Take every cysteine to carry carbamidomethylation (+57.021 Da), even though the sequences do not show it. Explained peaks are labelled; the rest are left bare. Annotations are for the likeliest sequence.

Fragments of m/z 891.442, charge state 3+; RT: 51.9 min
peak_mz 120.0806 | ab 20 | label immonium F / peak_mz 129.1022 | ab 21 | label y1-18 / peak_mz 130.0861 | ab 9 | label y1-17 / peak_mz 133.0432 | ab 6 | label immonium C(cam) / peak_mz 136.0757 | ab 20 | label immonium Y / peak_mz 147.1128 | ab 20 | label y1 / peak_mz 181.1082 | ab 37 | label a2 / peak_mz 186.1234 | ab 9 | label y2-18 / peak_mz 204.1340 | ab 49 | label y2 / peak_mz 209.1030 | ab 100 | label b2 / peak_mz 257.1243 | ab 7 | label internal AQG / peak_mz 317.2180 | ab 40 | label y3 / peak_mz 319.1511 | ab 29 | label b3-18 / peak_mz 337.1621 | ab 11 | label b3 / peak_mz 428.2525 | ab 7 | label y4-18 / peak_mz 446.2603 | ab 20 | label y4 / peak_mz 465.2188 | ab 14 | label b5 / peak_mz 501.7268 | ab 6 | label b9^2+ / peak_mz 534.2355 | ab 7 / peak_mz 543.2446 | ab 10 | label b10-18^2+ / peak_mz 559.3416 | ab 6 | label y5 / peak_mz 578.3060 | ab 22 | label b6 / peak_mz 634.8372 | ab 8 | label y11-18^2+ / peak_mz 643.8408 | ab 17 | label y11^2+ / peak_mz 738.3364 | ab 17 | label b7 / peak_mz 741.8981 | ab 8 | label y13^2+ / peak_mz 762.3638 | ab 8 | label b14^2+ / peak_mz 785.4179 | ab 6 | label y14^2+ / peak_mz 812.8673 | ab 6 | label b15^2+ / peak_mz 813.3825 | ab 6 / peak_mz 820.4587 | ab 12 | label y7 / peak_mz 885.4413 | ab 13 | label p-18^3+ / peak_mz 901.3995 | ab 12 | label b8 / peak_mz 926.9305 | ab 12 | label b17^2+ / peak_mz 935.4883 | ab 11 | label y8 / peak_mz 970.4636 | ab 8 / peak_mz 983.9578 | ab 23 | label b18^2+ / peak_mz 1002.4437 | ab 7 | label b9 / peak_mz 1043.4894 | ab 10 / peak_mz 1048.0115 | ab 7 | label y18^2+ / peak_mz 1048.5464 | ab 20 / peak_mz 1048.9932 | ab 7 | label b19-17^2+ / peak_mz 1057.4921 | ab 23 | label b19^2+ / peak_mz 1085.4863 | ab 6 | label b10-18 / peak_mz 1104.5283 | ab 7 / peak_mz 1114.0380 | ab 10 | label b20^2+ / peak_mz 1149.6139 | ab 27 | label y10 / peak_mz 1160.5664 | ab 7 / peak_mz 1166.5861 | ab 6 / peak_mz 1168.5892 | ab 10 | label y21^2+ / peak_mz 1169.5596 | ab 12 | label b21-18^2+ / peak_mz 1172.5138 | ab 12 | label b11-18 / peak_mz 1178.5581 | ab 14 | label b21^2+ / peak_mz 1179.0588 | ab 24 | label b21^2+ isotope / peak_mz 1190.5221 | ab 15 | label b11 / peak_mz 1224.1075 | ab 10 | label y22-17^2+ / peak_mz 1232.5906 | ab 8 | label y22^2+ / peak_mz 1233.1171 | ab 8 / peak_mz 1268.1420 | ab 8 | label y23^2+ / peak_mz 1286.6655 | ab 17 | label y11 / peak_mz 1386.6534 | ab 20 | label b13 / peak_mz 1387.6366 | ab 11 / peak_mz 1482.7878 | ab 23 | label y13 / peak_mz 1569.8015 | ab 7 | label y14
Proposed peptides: {"HAQGAICYTTSPVHTLDNFLELGK": "near certain, 99%"}
Explained intensity: 91% | Bond coverage: 21 of 23 | Source protein: Oxaloacetate decarboxylase alpha subunit (lpg0466, Q5ZYA6) | Residues: 144-167 | Protein's organism: Legionella pneumophila | Order not shown by the fragments: G4-A5, P12-V13

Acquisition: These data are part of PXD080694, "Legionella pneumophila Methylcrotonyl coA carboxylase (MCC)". The study covers Legionella pneumophila subsp. pneumophila and Legionella pneumophila subsp. pneumophila str. Philadelphia 1. Proteins were cut into peptides with trypsin. Instrument used: Orbitrap Exploris 240.